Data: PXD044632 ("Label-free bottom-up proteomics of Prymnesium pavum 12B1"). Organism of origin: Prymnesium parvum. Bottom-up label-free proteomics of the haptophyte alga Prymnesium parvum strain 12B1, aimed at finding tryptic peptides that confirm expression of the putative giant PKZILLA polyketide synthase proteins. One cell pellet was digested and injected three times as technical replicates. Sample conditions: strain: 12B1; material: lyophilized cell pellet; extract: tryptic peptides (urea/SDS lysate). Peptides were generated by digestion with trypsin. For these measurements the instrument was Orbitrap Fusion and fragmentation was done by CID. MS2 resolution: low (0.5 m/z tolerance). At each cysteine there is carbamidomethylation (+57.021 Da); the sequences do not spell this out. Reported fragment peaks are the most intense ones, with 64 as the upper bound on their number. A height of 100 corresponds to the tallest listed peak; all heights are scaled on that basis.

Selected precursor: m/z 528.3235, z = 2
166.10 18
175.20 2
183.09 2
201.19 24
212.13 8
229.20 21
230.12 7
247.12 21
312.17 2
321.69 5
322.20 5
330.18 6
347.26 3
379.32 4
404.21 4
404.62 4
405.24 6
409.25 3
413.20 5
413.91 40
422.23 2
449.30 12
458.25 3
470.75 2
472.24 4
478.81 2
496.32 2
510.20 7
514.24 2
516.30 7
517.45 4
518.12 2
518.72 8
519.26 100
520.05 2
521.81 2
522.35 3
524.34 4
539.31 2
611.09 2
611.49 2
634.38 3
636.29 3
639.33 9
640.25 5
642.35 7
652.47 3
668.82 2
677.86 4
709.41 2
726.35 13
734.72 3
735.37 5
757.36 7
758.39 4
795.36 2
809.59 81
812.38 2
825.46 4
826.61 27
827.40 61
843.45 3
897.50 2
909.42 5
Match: ASAPLVLGSIK (99%)
Modifications: none | Monoisotopic mass: 1054.6386 Da | Mass error: -5.9 ppm | Share of listed intensity explained: 48% | Backbone bonds with an ion: 6 of 10 | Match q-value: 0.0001 | Source protein: PKZILLA-2 giant polyketide synthase (PKZILLA-2, A0AB34JL72) | Taxon: Prymnesium parvum | Measured neutral mass: 1054.632 Da | Order not shown by the fragments: A1-S2, P4-V6, S9-I10
Annotation: b3-H2O at 212.13; y3-NH3 at 330.18; y3 at 347.26; y4 at 404.21; y8++ at 413.91; b5-H2O at 422.23; y9++ at 449.30; p-H2O++ at 519.26; b6 at 539.31; b7-H2O at 634.38; b7 at 652.47; b8 at 709.41; y8-NH3 at 809.59; y8 at 826.61; y9 at 897.50; b10 at 909.42